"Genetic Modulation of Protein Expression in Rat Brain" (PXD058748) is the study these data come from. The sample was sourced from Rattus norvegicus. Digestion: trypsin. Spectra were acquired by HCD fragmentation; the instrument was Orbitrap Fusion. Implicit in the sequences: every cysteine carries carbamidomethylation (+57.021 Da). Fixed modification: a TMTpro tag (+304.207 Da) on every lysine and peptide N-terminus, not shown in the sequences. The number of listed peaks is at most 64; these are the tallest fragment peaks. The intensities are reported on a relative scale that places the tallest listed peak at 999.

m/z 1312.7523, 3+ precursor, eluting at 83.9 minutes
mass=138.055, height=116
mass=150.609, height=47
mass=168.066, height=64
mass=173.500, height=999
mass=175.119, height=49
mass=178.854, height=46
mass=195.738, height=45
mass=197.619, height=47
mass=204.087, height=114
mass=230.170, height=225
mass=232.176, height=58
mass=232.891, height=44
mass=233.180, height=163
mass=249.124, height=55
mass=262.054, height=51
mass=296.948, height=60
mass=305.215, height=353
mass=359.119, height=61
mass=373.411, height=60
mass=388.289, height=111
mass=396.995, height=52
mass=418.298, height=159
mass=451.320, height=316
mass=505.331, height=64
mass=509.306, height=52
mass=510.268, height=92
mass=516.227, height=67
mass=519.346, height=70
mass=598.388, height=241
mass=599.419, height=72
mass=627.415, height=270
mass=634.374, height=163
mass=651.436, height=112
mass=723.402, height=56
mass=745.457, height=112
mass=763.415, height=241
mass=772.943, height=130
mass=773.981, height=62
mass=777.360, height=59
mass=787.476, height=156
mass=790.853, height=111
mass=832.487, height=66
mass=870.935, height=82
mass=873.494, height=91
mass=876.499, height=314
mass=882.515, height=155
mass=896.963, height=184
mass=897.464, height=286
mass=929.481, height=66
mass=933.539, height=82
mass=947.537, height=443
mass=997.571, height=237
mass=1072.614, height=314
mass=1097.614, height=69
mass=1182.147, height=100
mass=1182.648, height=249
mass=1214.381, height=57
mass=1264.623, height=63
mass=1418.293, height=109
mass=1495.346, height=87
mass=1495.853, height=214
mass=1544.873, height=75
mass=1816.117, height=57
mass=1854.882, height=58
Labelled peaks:
  451.320 y1
  1097.614 y7
  1544.873 y11
  772.943 y11 2+
  1182.147 y19 2+
  1495.346 y22 2+
  418.298 b1
  519.346 b2
  634.374 b3
  763.415 b4
  876.499 b5
  947.537 b6
  787.476 b9 2+
  627.415 PPK internal
  305.215 cleaved tag
  1182.648 y19 2+ isotope
  1495.853 y22 2+ isotope
Plausible peptides:
- LTDELAPPKPPLPEGEVPPPRPPPPEEK - very likely, 90%
PTMs: only the fixed ones | Elemental formula: C163[13C]21H294N36[15N]6O51 | Monoisotopic mass: 3935.2230 Da | Error: +3.1 ppm | Backbone bonds with an ion: 10 of 27 | From protein: Vinculin (Vcl, P85972) | Residues: 854-881